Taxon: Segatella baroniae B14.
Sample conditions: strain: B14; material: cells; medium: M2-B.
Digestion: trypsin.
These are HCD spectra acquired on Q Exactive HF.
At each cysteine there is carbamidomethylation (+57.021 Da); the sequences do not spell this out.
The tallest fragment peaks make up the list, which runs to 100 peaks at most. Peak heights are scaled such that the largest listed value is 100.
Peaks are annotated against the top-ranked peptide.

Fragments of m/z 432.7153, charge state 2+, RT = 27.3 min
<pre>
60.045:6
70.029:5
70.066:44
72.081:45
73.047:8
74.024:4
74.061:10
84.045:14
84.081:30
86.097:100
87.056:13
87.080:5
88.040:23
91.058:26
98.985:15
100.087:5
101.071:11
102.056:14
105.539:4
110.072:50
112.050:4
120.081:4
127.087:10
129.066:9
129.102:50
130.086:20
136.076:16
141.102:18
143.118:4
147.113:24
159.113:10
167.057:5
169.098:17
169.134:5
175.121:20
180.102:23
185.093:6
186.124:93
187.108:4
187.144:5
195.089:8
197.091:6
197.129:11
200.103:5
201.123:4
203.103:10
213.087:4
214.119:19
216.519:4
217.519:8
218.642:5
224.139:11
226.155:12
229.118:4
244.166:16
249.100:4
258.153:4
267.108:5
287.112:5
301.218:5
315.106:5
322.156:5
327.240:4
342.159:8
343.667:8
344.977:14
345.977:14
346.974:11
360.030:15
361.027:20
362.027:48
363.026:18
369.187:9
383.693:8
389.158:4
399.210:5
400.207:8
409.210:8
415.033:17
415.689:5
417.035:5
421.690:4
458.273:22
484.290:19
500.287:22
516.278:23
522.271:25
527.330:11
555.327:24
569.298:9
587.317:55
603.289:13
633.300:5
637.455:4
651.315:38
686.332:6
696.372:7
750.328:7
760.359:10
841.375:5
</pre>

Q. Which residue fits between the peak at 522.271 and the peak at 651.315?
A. The separation is 129.044, consistent with glutamate (E) at residue mass 129.043.

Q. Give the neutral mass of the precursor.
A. Neutral mass = 2 × (m/z − 1.00728) = 863.416 Da.

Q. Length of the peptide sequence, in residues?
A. Length: 7 residues.

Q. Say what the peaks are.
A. imm(V) at 72.081; imm(T) at 74.061; imm(E-18) at 84.045; a1 at 87.056; imm(E) at 102.056; y1 at 175.121; a2 at 186.124; b2-17 at 197.091; b2 at 214.119; y2 at 322.156; y4-64 at 458.273; y4 at 522.271; y5-64 at 587.317; y5-18 at 633.300; y5 at 651.315

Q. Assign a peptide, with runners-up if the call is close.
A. NVETVM[+15.9949]R (confidence 90%)

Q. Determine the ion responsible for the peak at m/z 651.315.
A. The peak at m/z 651.315 belongs to y5, i.e. the last 5 residues (ETVMR), charge 1+.

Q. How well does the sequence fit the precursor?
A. m/z calculated: 432.7158. Resulting error: -1.2 ppm.

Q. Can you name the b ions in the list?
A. b2.

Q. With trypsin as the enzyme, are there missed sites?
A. No missed sites.